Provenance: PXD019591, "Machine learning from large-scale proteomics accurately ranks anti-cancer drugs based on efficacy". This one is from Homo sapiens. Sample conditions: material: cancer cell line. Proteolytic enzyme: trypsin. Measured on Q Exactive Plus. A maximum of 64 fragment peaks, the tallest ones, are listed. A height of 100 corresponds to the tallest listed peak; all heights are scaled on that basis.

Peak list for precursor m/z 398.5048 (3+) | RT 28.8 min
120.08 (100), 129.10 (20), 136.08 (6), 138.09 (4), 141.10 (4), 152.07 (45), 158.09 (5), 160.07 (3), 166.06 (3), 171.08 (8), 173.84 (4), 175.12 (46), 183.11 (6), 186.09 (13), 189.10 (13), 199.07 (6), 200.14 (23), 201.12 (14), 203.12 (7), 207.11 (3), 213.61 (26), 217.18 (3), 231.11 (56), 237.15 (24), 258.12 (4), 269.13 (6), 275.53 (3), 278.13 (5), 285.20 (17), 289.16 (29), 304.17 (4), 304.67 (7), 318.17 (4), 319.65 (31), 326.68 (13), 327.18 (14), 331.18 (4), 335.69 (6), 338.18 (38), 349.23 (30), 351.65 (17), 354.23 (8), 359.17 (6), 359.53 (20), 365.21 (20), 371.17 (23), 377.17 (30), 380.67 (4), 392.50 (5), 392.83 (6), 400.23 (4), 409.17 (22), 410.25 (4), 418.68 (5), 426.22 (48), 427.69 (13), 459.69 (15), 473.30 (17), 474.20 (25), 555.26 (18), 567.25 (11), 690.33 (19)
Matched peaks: 175.12 -> y1 +R; 289.16 -> y2 +N; 426.22 -> y3 +H; 213.61 -> y3²⁺; 555.26 -> y4 +E; 278.13 -> y4²⁺; 351.65 -> y5²⁺ +M(+15.99); 409.17 -> y6²⁺ +D; 459.69 -> y7²⁺ +T; 158.09 -> y1-NH3; 269.13 -> y4-H2O²⁺; 319.65 -> y5-CH4SO²⁺; 377.17 -> y6-CH4SO²⁺; 427.69 -> y7-CH4SO²⁺; 258.12 -> b2-H2O; 359.17 -> b3-H2O; 474.20 -> b4-H2O; 392.50 -> parent-H2O³⁺; 392.83 -> parent-NH3³⁺; 120.08 -> imm(F)
What it could be: {"QFTDM(+15.99)EHNR": "secure"}
PTMs: oxidation on M5
Chemical formula: C48H72N16O18S
Calculated mass: 1192.4931 Da
Precursor mass error: -0.5 ppm
Matched intensity: 46%
Cleavages seen: 7 of 8
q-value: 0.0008
Protein: Fatty acid synthase (FASN, P49327)
Peptide ends: one end was not made by the enzyme
Order taken from the database: Q1-F2